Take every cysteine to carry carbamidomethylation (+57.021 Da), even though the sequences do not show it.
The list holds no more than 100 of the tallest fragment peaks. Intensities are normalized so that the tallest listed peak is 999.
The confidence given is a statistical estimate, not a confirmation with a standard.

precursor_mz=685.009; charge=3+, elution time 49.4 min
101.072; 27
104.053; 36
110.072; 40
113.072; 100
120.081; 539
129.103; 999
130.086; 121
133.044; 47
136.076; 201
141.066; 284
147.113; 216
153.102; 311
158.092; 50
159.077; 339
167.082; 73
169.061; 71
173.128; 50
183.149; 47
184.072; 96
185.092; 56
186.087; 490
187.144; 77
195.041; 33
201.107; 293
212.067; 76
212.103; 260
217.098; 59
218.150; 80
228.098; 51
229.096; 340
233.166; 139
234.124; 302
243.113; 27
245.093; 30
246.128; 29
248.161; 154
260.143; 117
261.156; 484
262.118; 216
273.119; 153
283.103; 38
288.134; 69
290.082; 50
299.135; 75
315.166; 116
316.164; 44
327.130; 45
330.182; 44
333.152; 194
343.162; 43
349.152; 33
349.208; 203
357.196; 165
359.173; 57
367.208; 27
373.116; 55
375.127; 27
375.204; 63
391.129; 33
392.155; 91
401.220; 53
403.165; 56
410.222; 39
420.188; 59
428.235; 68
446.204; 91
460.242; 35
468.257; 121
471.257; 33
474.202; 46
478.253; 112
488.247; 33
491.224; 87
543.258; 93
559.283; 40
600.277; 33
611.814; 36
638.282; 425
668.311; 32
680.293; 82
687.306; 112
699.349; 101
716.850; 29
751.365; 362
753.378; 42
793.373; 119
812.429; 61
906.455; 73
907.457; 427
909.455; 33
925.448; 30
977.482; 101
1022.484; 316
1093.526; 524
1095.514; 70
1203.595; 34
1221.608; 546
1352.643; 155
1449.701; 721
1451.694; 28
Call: ASANFIPMKADGVICETTK
Match probability: 0.99
Modified residues: only the fixed ones
Formula: C88H145N23O29S2
Theoretical neutral mass: 2052.0020 Da
Measured neutral mass: 2052.005 Da
Residues whose order the peaks leave open: A1-S2, A3-F5
Interpreted peaks: 129.103 y1-H2O; 1449.701 y13; 1221.608 y11; 120.081 imm F; 1093.526 y10; 186.087 int AN; 907.457 y8; 638.282 y5; 751.365 y6; 159.077 b2; 1022.484 y9; 234.124 int NF-CO; 141.066 b2-H2O; 212.103 b3-H2O; 262.118 int NF; 147.113 y1; 349.208 y3; 357.196 int PMK; 1352.643 y12; 248.161 y2; 273.119 int SAN; 130.086 y1-NH3; 260.143 int MK; 315.166 int KAD; 478.253 y4; 543.258 int PMKAD; 446.204 int MKAD; 491.224 b5; 428.235 int PMKA; 375.204 int NFI; 420.188 int SANF; 403.165 int ICE; 373.116 int CET-H2O; 158.092 int AN-CO; 290.082 int CE; 133.044 imm C(cam); 474.202 b5-NH3; 327.130 b4-NH3; 343.162 int ADGV; 104.053 imm M; 460.242 y4-H2O; 1203.595 b12; 391.129 int CET; 668.311 y12-NH3^2+; 716.850 y13-NH3^2+

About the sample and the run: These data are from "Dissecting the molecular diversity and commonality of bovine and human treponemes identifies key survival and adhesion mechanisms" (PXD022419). Recorded for this sample: material: cell pellet. The proteins underwent trypsin digestion. Acquisition instrument: Q Exactive.